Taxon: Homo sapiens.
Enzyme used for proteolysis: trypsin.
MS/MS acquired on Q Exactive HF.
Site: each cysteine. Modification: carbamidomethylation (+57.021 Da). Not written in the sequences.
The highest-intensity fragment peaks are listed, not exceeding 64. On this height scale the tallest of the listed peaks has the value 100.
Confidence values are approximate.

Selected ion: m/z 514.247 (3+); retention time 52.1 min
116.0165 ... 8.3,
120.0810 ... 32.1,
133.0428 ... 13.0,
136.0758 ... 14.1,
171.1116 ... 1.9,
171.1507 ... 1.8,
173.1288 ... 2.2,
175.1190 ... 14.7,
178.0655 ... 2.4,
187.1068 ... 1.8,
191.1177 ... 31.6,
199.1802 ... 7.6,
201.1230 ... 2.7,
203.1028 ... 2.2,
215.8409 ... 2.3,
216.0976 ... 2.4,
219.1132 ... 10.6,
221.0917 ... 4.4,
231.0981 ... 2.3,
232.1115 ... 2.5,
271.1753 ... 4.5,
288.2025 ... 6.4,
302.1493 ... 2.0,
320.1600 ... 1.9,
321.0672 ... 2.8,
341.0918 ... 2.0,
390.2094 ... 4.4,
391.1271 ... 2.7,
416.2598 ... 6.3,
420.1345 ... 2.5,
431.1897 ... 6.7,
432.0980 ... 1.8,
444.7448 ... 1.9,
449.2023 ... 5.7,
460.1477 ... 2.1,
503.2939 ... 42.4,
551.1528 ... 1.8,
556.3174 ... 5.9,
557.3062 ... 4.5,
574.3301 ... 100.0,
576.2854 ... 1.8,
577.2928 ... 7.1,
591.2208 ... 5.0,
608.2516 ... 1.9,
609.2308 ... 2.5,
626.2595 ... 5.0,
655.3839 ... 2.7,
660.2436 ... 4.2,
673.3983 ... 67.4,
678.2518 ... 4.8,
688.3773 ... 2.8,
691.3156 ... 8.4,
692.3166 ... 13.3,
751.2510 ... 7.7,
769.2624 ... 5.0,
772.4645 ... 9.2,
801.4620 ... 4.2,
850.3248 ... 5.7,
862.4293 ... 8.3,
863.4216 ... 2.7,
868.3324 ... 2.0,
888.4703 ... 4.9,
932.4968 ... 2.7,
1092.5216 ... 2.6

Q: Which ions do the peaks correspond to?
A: 120.0810 (imm F); 133.0428 (imm C(cam)); 171.1116 (VA internal); 175.1190 (y1); 191.1177 (a2); 203.1028 (TE-CO internal); 216.0976 (SQ internal); 219.1132 (b2); 231.0981 (TE internal); 271.1753 (y2-NH3); 288.2025 (y2); 302.1493 (b3-H2O); 320.1600 (b3); 321.0672 (CC internal); 391.1271 (TEC internal); 416.2598 (y3); 420.1345 (CCV internal); 431.1897 (b4-H2O); 449.2023 (b4); 503.2939 (y4); 556.3174 (y5-H2O); 557.3062 (y5-NH3); 574.3301 (y5); 591.2208 (b5-H2O); 609.2308 (b5); 655.3839 (y6-H2O); 673.3983 (y6); 751.2510 (b6-H2O); 769.2624 (b6); 772.4645 (y7); 850.3248 (b7-H2O); 868.3324 (b7); 932.4968 (y8); 1092.5216 (y9)

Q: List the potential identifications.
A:
  AFTECCVVASQLR (prob. 99%)

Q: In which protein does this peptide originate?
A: Complement C5 (C5, P01031), residues 727 to 739.

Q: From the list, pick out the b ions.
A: b2, b3, b4, b5, b6 and b7.